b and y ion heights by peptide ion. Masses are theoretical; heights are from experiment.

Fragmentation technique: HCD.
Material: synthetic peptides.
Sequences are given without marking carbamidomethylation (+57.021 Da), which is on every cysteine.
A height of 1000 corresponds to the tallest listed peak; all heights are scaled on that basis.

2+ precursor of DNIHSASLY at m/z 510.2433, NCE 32
182.081 : 1000 <y1> | 725.321 : 490 <b7> |
480.220 : 270 <b4> | 567.252 : 220 <b5> |
638.289 : 200 <b6> | 295.165 : 90 <y2> |
230.077 : 60 <b2> | 838.405 : 50 <b8> |
343.161 : 20 <b3> | 453.234 : 20 <y4>

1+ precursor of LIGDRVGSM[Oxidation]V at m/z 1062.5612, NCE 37
555.325 : 1000 <b5> | 227.175 : 358 <b2> |
399.224 : 208 <b4> | 798.447 : 170 <b8> |
664.345 : 132 <y6> | 284.197 : 113 <b3> |
711.415 : 113 <b7> | 945.482 : 113 <b9> |
654.393 : 94 <b6> | 265.122 : 57 <y2> |
409.175 : 38 <y4> | 508.244 : 38 <y5>

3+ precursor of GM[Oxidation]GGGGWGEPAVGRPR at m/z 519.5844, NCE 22
676.845 : 1000 <y14++> | 469.762 : 170 <y9++> |
205.064 : 130 <b2> | 648.334 : 120 <y13++> |
619.823 : 80 <y12++> | 562.802 : 50 <y10++> |
591.312 : 50 <y11++> | 376.730 : 40 <y7++> |
262.086 : 30 <b3> | 319.107 : 20 <b4>

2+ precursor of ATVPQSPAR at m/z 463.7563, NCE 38
655.352 : 1000 <y6> | 328.180 : 290 <y6++> |
430.241 : 280 <y4> | 558.299 : 230 <y5> |
173.092 : 90 <b2> | 343.209 : 80 <y3> |
754.421 : 70 <y7> | 175.119 : 60 <y1>

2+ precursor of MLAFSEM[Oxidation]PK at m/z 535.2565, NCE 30
825.381 : 1000 <y7> | 245.132 : 460 <b2> |
754.344 : 400 <y6> | 607.276 : 300 <y5> |
316.169 : 200 <b3> | 938.465 : 170 <y8> |
244.166 : 120 <y2> | 391.201 : 50 <y3> |
520.244 : 50 <y4> | 377.676 : 30 <y6++>

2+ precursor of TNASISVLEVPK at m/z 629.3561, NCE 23
771.461 : 1000 <y7> | 216.098 : 680 <b2> |
1042.614 : 620 <y10> | 244.166 : 550 <y2> |
971.577 : 500 <y9> | 585.361 : 470 <y5> |
684.429 : 370 <y6> | 287.135 : 360 <b3> |
884.545 : 340 <y8> | 374.167 : 200 <b4> |
147.113 : 170 <y1> | 343.234 : 170 <y3> |
1014.547 : 170 <b10> | 472.277 : 110 <y4> |
487.251 : 100 <b5> | 574.283 : 80 <b6> |
673.352 : 70 <b7> | 915.478 : 60 <b9> |
786.436 : 50 <b8>

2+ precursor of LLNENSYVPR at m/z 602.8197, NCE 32
978.464 : 1000 <y8> | 272.172 : 640 <y2> |
735.378 : 520 <y6> | 227.175 : 320 <b2> |
621.336 : 320 <y5> | 864.421 : 310 <y7> |
534.303 : 200 <y4> | 371.240 : 170 <y3> |
341.218 : 100 <b3> | 1091.548 : 100 <y9> |
175.119 : 70 <y1> | 470.261 : 30 <b4> |
489.736 : 10 <y8++> | 546.278 : 10 <y9++>

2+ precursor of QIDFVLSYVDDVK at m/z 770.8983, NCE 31
938.483 : 1000 <y8> | 825.399 : 720 <y7> |
1299.647 : 540 <y11> | 1037.551 : 390 <y9> |
738.367 : 260 <y6> | 246.181 : 250 <y2> |
476.235 : 250 <y4> | 242.150 : 200 <b2> |
575.304 : 200 <y5> | 1184.620 : 200 <y10> |
147.113 : 140 <y1> | 357.177 : 130 <b3> |
361.208 : 130 <y3> | 504.245 : 100 <b4> |
603.314 : 50 <b5> | 1412.731 : 30 <y12>

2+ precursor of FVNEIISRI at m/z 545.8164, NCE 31
844.489 : 1000 <y7> | 488.319 : 400 <y4> |
601.403 : 300 <y5> | 247.144 : 160 <b2> |
730.446 : 160 <y6> | 375.235 : 150 <y3> |
361.187 : 80 <b3> | 943.557 : 70 <y8> |
490.230 : 60 <b4> | 132.102 : 40 <y1> |
288.203 : 30 <y2> | 480.269 : 30 <b8++>

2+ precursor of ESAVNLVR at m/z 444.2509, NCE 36
501.314 : 1000 <y4> | 600.383 : 360 <y5> |
175.119 : 330 <y1> | 671.420 : 290 <y6> |
387.271 : 240 <y3> | 274.187 : 180 <y2> |
758.452 : 110 <y7> | 217.082 : 30 <b2> |
288.119 : 20 <b3>

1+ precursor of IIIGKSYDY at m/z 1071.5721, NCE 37
227.175 : 1000 <b2> | 297.108 : 160 <y2> |
612.408 : 120 <b6> | 732.320 : 80 <y6> |
675.298 : 70 <y5> | 397.281 : 50 <b4> |
340.259 : 40 <b3> | 845.404 : 30 <y7> |
182.081 : 20 <y1> | 460.171 : 20 <y3> |
525.376 : 20 <b5> | 890.498 : 20 <b8>

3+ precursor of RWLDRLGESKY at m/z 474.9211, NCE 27
621.341 : 1000 <b10++> | 557.294 : 700 <b9++> |
513.778 : 650 <b8++> | 182.081 : 375 <y1> |
364.204 : 350 <b5++> | 397.208 : 75 <y3> |
310.176 : 50 <y2> | 449.256 : 50 <b7++> |
696.356 : 50 <y6> | 583.272 : 25 <y5>

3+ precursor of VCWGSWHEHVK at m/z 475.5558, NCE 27
583.281 : 1000 <y9++> | 663.296 : 810 <y10++> |
260.106 : 320 <b2> | 490.241 : 310 <y8++> |
147.113 : 270 <y1> | 979.474 : 160 <y8> |
649.342 : 110 <y5> | 512.283 : 90 <y4> |
246.181 : 80 <y2> | 383.240 : 70 <y3> |
461.730 : 70 <y7++> | 590.239 : 50 <b5> |
835.421 : 50 <y6> | 922.453 : 50 <y7> |
325.174 : 30 <y5++> | 418.214 : 20 <y6++> |
1179.479 : 20 <b9>